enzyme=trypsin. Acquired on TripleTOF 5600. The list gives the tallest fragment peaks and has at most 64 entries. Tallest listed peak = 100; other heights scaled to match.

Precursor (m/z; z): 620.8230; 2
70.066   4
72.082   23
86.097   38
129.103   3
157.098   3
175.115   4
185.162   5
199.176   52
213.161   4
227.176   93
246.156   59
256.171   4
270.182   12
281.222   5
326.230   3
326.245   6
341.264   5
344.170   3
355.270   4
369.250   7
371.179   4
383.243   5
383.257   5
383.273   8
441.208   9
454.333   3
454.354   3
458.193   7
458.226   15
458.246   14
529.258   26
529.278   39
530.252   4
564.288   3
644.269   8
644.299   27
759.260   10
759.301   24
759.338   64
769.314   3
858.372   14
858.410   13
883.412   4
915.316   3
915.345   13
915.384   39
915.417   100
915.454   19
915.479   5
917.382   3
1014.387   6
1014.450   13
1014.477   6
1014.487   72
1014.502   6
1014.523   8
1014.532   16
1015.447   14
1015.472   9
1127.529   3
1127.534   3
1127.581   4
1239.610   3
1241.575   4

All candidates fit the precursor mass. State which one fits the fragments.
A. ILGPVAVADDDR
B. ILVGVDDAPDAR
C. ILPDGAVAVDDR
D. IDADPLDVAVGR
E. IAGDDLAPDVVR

ILVGVDDAPDAR, option B. Matching b and y ions: 5 for A, 14 for B, 5 for C, 3 for D and 3 for E.

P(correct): 0.99
Fragment annotation:
70.07,immonium P
72.08,immonium V
86.10,immonium L/I
129.10,int VG-CO
157.10,int VG
175.12,y1
185.16,int LV-CO
199.18,a2
213.16,int LV
227.18,b2
246.16,y2
256.17,int VGV
270.18,int LVG
326.25,b3
344.17,y3-NH3
355.27,a4
369.25,int LVGV
383.27,b4
441.21,y4-NH3
458.23,y4
529.28,y5
564.29,y11++
644.30,y6
759.34,y7
858.41,y8
915.42,y9
1014.49,y10
1127.58,y11